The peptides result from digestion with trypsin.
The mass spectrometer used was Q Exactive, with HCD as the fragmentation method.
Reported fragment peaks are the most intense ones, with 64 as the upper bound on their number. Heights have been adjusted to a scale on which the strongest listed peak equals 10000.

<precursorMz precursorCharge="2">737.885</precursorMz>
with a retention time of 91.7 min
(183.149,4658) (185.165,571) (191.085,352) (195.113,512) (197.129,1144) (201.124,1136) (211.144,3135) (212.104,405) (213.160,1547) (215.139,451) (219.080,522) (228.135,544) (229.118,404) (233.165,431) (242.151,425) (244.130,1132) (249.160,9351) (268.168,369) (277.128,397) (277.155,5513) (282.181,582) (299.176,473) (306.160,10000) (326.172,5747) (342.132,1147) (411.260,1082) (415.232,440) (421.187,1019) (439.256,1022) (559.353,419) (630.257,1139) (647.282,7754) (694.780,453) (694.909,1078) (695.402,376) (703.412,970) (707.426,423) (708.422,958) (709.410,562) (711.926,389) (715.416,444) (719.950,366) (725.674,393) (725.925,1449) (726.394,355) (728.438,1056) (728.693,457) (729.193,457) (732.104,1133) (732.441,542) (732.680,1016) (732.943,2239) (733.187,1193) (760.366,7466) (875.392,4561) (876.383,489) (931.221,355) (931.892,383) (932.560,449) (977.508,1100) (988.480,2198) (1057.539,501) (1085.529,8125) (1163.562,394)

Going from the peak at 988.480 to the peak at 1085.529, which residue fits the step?
The distance between the peaks is 97.049, which fits the residue mass of proline (P), 97.053.

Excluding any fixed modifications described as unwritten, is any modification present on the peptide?
No, none.

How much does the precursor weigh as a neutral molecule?
Subtract 1.00728 from the m/z and multiply the result by 2: 1473.755 Da.

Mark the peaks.
y2+: 306.160
y3+: 421.187
y5+: 647.282
y6+: 760.366
y7+: 875.392
y8+: 988.480
y9+: 1085.529
b2+: 277.155
y5-NH3+: 630.257
a2+: 249.160
int. LP-CO: 183.149
int. LD-CO: 201.124
int. LP: 211.144
int. LD: 229.118
int. PLD: 326.172
int. PED: 342.132
int. LPLD: 439.256

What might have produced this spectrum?
LYLPLDIPEDMR [very strong]